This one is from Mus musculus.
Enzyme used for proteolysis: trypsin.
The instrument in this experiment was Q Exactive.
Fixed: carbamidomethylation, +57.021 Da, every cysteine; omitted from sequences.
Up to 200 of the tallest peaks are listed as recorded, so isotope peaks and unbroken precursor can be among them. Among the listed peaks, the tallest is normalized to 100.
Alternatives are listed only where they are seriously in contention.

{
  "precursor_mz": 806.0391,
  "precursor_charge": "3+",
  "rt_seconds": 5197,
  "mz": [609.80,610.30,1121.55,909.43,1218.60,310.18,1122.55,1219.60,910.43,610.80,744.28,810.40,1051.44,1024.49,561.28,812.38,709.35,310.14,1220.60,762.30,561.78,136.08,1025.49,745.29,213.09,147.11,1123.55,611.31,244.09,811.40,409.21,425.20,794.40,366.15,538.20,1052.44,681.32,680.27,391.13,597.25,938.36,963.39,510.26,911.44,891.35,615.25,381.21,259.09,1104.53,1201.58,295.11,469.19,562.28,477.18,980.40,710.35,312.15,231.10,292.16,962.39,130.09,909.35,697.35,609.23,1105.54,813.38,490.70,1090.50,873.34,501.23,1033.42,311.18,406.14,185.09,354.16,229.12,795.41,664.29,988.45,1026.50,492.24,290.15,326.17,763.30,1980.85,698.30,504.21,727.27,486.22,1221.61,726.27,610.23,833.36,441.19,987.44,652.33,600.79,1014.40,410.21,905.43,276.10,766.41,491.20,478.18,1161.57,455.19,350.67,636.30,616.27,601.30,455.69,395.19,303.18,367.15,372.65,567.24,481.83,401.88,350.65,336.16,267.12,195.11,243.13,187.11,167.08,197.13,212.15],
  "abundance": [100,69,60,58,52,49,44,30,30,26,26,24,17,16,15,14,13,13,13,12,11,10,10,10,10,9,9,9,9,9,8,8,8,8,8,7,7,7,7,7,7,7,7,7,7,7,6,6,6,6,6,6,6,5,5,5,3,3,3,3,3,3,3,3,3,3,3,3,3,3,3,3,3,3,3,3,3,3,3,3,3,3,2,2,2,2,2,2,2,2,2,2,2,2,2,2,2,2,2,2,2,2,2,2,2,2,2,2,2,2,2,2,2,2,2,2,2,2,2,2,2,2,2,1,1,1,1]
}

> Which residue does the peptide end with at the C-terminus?
Lysine, written K.

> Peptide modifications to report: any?
Yes, report oxidation on M6.

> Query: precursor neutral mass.
Take the m/z, subtract 1.00728, multiply what remains by 3, and you get 2415.095 Da.

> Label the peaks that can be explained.
* 609.80 = y11++
* 610.30 = y11++ 13C
* 1121.55 = y10
* 1218.60 = y11
* 310.18 = y2
* 1122.55 = y10 13C
* 1219.60 = y11 13C
* 610.80 = y11++ 13C2
* 744.28 = b6-H2O
* 810.40 = y7
* 1051.44 = b9
* 1024.49 = y9
* 561.28 = y10++
* 709.35 = y6
* 310.14 = int PPD
* 1220.60 = y11 13C2
* 762.30 = b6
* 561.78 = y10++ 13C
* 136.08 = imm(Y)
* 1025.49 = y9 13C
* 745.29 = b6-H2O 13C
* 213.09 = int PD
* 147.11 = y1
* 1123.55 = y10 13C2
* 611.31 = y11++ 13C3
* 244.09 = int DQ
* 811.40 = y7 13C
* 409.21 = int PPDV
* 425.20 = y3
* 366.15 = int M[Oxidation]FA
* 538.20 = int DQM[Oxidation]F
* 1052.44 = b9 13C
* 391.13 = int DQM[Oxidation]
* 597.25 = b5-H2O
* 510.26 = int PPDVT
* 891.35 = b7-H2O
* 259.09 = b2
* 1201.58 = y11-NH3
* 295.11 = int M[Oxidation]F
* 469.19 = b4-H2O
* 562.28 = y10++ 13C2
* 980.40 = b8
* 710.35 = y6 13C
* 312.15 = int PDV
* 231.10 = a2
* 292.16 = y2-H2O
* 962.39 = b8-H2O
* 130.09 = y1-NH3
* 909.35 = b7
* 1033.42 = b9-H2O
* 311.18 = y2 13C
* 185.09 = int PD-CO
* 354.16 = b3-H2O
* 229.12 = int ID
* 988.45 = b9-CH4SO 13C
* 1026.50 = y9 13C2
* 290.15 = int FAA
* 763.30 = b6 13C
* 504.21 = int IDQM[Oxidation]
* 486.22 = int EIDQ
* 1221.61 = y11 13C3
* 987.44 = b9-CH4SO
* 652.33 = y5
* 600.79 = y11-H2O++
* 410.21 = int PPDV 13C
* 276.10 = int QM[Oxidation]
* 601.30 = y11-H2O++ 13C
* 367.15 = int M[Oxidation]FA 13C
* 267.12 = int M[Oxidation]F-CO
* 195.11 = int PP
* 243.13 = int EI

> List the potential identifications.
EEIDQM[Oxidation]FAAFPPDVTGNLDYK (99%)

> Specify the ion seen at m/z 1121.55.
m/z 1121.55 is due to y10, that is, the last 10 residues (PDVTGNLDYK), charge 1+.

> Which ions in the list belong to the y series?
y1, y2, y3, y5, y6, y7, y9, y10 and y11.